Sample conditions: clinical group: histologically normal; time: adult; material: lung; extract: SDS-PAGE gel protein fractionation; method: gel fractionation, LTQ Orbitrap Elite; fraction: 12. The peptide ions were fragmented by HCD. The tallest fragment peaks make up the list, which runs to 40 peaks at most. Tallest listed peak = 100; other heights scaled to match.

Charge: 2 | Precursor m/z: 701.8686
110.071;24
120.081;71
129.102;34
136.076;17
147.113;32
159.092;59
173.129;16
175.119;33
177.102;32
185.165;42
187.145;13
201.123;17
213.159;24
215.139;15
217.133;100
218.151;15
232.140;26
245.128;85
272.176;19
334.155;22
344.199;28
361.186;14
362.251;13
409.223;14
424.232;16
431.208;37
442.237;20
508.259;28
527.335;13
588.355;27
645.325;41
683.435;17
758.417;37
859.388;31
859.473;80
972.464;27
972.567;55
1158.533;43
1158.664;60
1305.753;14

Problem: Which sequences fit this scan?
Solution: {"PFWLTLHFEGR": "99%"}

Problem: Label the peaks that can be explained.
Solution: 175.119 y1 | 232.140 y2 | 361.186 y3 | 245.128 b2 | 431.208 b3 | 758.417 b6 | 217.133 a2 | 110.071 imm(H) | 120.081 imm(F) | 159.092 imm(W)

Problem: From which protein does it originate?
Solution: Protein-glutamine gamma-glutamyltransferase 2 (TGM2, P21980), residues 38 to 48.

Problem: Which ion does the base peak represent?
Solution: Peak m/z 217.133 -> a2: the first 2 residues (PF), charge 1+, minus CO.